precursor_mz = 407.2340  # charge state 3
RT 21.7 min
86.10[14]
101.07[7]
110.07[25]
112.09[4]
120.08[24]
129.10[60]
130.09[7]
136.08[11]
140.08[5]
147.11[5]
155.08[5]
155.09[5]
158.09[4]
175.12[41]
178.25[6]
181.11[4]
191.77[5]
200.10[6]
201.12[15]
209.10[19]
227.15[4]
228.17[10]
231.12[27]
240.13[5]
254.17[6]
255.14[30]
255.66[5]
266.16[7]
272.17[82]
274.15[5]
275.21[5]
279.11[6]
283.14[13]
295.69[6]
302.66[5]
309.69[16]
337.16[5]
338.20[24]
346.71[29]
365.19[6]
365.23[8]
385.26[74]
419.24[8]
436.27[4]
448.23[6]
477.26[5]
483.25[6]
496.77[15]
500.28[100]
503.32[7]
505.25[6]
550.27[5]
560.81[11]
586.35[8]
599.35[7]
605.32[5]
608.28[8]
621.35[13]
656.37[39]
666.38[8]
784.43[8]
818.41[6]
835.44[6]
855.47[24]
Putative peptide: VKHAQGVDIPR - 99%
Modifications: none; Elemental formula: C53H90N18O15; Monoisotopic mass: 1218.6833 Da; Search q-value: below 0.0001; Stretches of unproven order: none
Assigned peaks:
86.10[14] "imm. L/I"
101.07[7] "imm. Q"
110.07[25] "imm. H"
112.09[4] "imm. R-NH3"
120.08[24] "n/a"
129.10[60] "n/a"
130.09[7] "n/a"
136.08[11] "n/a"
140.08[5] "n/a"
147.11[5] "n/a"
155.08[5] "n/a"
155.09[5] "n/a"
158.09[4] "y1-NH3"
175.12[41] "y1"
178.25[6] "n/a"
181.11[4] "internal HA-CO"
191.77[5] "n/a"
200.10[6] "internal AQ"
201.12[15] "n/a"
209.10[19] "internal HA"
227.15[4] "n/a"
228.17[10] "b2"
231.12[27] "n/a"
240.13[5] "n/a"
254.17[6] "n/a"
255.14[30] "y2-NH3"
255.66[5] "n/a"
266.16[7] "internal KH"
272.17[82] "y2"
274.15[5] "b5-NH3++"
275.21[5] "n/a"
279.11[6] "n/a"
283.14[13] "n/a"
295.69[6] "n/a"
302.66[5] "b6-NH3++"
309.69[16] "n/a"
337.16[5] "internal HAQ"
338.20[24] "n/a"
346.71[29] "n/a"
365.19[6] "n/a"
365.23[8] "b3"
385.26[74] "y3"
419.24[8] "b4-NH3"
436.27[4] "b4"
448.23[6] "n/a"
477.26[5] "n/a"
483.25[6] "y4-NH3"
496.77[15] "y9++"
500.28[100] "y4"
503.32[7] "n/a"
505.25[6] "n/a"
550.27[5] "n/a"
560.81[11] "y10++"
586.35[8] "n/a"
599.35[7] "y5"
605.32[5] "n/a"
608.28[8] "n/a"
621.35[13] "b6"
656.37[39] "y6"
666.38[8] "n/a"
784.43[8] "y7"
818.41[6] "b8-NH3"
835.44[6] "b8"
855.47[24] "y8"

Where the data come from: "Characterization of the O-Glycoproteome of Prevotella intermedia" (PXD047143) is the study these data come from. The analysed material came from Prevotella intermedia ATCC 25611 = DSM 20706. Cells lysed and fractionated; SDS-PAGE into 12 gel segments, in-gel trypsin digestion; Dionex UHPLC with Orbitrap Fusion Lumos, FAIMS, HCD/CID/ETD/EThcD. Conditions of this sample: strain: ATCC 25611. The peptides come from proteins digested with trypsin. Mass spectrometer used: Orbitrap Fusion Lumos.